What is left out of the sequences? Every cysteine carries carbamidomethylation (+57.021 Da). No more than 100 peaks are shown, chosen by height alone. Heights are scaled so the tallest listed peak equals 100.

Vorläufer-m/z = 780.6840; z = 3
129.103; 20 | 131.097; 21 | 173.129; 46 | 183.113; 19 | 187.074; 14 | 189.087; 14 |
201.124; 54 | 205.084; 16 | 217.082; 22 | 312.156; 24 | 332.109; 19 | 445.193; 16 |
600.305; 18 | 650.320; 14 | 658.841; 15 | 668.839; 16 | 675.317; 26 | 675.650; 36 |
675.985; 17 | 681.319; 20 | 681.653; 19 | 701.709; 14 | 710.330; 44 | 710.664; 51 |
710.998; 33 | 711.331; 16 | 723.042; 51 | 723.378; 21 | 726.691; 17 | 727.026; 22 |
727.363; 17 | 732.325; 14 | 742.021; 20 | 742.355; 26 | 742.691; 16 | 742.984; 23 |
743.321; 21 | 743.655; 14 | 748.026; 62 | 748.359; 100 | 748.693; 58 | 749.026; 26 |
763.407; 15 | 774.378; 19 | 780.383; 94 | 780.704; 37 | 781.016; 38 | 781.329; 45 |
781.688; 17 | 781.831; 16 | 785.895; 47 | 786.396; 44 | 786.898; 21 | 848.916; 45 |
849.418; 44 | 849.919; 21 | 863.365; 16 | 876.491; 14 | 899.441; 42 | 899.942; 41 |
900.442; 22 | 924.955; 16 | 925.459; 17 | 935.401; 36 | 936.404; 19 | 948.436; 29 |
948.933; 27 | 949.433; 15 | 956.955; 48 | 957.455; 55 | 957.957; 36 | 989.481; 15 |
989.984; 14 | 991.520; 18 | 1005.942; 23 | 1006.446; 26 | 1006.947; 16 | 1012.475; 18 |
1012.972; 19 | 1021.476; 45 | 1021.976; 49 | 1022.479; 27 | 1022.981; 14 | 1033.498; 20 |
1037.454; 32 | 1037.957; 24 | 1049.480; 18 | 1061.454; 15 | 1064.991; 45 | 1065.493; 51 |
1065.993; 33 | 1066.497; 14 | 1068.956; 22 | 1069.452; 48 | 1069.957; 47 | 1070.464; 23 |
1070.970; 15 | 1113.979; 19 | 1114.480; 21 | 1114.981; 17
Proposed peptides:
#1 LSEDTGS[+79.9663]PHHHADILM[+15.9949]VQEK	0.99
Mods: phosphorylation on S7 and oxidation on M16
Molecular formula: C95H151N28O37PS
Theoretical neutral mass: 2339.0253 Da
Precursor error: +2.1 ppm
Bonds covered: 11 of 19
Protein: AT-rich interactive domain-containing protein 3 (ARID3, Q940Y3)
Residues whose order the peaks leave open: T5-S7, P8-H9, H11-A12, M16-K20
Peak labels: 650.320 -> y5, 763.407 -> y6, 876.491 -> y7, 991.520 -> y8, 600.305 -> y10^2, 668.839 -> y11^2, 785.895 -> y13^2, 948.436 -> y16^2, 1005.942 -> y17^2, 1113.979 -> y19^2, 742.984 -> y19^3, 201.124 -> b2, 445.193 -> b4, 129.103 -> y1-18, 848.916 -> y15-98^2, 899.441 -> y16-98^2, 956.955 -> y17-98^2, 1021.476 -> y18-98^2, 1061.454 -> y18-18^2, 1064.991 -> y19-98^2, 183.113 -> b2-18, 312.156 -> b3-18, 173.129 -> a2, 748.026 -> precursor-98^3, 187.074 -> int. AD, 189.087 -> int. SE-28, 217.082 -> int. SE, 332.109 -> int. SED, 743.321 -> y19^3 13C, 743.655 -> y19^3 13C2, 748.359 -> precursor-98^3 13C, 748.693 -> precursor-98^3 13C2, 749.026 -> precursor-98^3 13C3, 786.396 -> y13^2 13C, 786.898 -> y13^2 13C2, 849.418 -> y15-98^2 13C, 849.919 -> y15-98^2 13C2, 899.942 -> y16-98^2 13C, 900.442 -> y16-98^2 13C2, 948.933 -> y16^2 13C, 949.433 -> y16^2 13C2, 957.455 -> y17-98^2 13C, 957.957 -> y17-98^2 13C2, 1006.446 -> y17^2 13C, 1006.947 -> y17^2 13C2, 1021.976 -> y18-98^2 13C, 1022.479 -> y18-98^2 13C2, 1022.981 -> y18-98^2 13C3, 1065.493 -> y19-98^2 13C, 1065.993 -> y19-98^2 13C2, 1066.497 -> y19-98^2 13C3, 1114.480 -> y19^2 13C, 1114.981 -> y19^2 13C2

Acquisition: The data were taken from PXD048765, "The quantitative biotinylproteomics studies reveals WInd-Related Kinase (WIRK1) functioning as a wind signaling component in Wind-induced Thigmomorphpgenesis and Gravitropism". The sample was obtained from Arabidopsis thaliana. Experimental condition: material: aerial parts; treatment: wind 4 m/s for 5 min; genotype: MKK1-TurboID transgenic. The mass spectrometer was Orbitrap Fusion Lumos.